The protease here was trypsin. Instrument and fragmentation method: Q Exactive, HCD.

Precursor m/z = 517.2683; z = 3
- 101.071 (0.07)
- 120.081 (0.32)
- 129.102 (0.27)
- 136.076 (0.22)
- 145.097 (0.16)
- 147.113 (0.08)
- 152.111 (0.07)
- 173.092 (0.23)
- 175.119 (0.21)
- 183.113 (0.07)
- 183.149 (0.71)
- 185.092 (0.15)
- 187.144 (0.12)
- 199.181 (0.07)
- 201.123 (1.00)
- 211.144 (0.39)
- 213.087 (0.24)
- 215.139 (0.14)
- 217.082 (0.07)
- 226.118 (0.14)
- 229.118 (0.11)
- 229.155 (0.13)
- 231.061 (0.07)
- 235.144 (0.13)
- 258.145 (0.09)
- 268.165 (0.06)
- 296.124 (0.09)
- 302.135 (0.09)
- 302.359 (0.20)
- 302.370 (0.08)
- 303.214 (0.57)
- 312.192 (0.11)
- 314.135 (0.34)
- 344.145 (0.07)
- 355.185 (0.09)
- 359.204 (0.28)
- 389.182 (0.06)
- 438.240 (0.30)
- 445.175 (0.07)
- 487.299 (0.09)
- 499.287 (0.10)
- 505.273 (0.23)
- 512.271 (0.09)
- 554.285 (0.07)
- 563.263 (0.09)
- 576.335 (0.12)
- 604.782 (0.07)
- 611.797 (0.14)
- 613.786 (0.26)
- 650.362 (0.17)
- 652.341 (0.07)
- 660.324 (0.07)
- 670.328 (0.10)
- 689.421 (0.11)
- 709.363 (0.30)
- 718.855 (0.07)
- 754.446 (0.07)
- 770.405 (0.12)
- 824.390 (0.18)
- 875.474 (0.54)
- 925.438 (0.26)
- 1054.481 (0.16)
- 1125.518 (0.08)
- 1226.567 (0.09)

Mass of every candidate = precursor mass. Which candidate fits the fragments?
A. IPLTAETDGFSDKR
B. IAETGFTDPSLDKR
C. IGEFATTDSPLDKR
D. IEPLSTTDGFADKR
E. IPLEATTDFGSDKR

A fits best. How many b and y ions match? 17 for A, 4 for B, 4 for C, 4 for D and 13 for E.

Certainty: 99%
What each peak is: y(1) at 175.119, y(2) at 303.214, y(2)²⁺ at 152.111, y(4) at 505.273, y(5) at 652.341, y(6) at 709.363, y(6)²⁺ at 355.185, y(7) at 824.390, y(8) at 925.438, y(9) at 1054.481, y(10) at 1125.518, y(10)²⁺ at 563.263, y(11) at 1226.567, y(11)²⁺ at 613.786, y(12)²⁺ at 670.328, y(13)²⁺ at 718.855, b(2) at 211.144, y(11)-H2O²⁺ at 604.782, a(2) at 183.149, internal TAE at 302.135, internal PLT at 312.192, internal PLTAE at 512.271, immonium F at 120.081
Probable second peptide in the scan: DLPDTMPQYKPSR (3+, m/z 516.59): b(2) at 229.118, y(3) at 359.204, y(4) at 487.299, y(5) at 650.362, y(7) at 875.474